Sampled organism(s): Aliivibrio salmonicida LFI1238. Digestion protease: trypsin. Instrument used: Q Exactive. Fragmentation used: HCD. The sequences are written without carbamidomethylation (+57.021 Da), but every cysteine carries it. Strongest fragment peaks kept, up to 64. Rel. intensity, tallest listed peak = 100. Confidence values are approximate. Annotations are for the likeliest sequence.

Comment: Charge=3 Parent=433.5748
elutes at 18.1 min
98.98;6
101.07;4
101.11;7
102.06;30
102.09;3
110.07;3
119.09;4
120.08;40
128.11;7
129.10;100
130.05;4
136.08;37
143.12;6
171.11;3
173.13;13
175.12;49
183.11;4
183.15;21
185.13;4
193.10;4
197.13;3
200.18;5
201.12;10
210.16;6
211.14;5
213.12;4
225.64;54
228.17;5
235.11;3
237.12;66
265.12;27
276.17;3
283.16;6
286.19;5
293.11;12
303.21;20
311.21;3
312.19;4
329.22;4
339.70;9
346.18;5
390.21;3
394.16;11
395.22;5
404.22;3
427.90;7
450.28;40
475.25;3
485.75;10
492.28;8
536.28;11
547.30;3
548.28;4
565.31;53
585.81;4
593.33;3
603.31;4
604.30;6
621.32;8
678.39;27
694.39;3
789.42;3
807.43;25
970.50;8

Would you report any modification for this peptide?
No reportable modification.

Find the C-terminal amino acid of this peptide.
Arginine (R)

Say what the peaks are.
175.12 -> y1, 303.21 -> y2, 450.28 -> y3, 225.64 -> y3^2, 565.31 -> y4, 283.16 -> y4^2, 678.39 -> y5, 339.70 -> y5^2, 807.43 -> y6, 404.22 -> y6^2, 970.50 -> y7, 485.75 -> y7^2, 536.28 -> y8^2, 585.81 -> y9^2, 228.17 -> b2, 329.22 -> b3, 492.28 -> b4, 621.32 -> b5, 286.19 -> y2-17, 547.30 -> y4-18, 548.28 -> y4-17, 789.42 -> y6-18, 395.22 -> y6-18^2, 210.16 -> b2-18, 211.14 -> b2-17, 311.21 -> b3-18, 312.19 -> b3-17, 475.25 -> b4-17, 603.31 -> b5-18, 604.30 -> b5-17, 101.11 -> a1, 200.18 -> a2, 593.33 -> a5, 427.90 -> parent-17^3, 173.13 -> int VT-28, 183.11 -> int VT-18, 201.12 -> int VT, 237.12 -> int TY-28, 265.12 -> int TY, 276.17 -> int FK, 293.11 -> int YE, 394.16 -> int TYE, 102.06 -> imm E, 120.08 -> imm F, 136.08 -> imm Y

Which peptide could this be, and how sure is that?
KVTYEIDFKR, high, 99%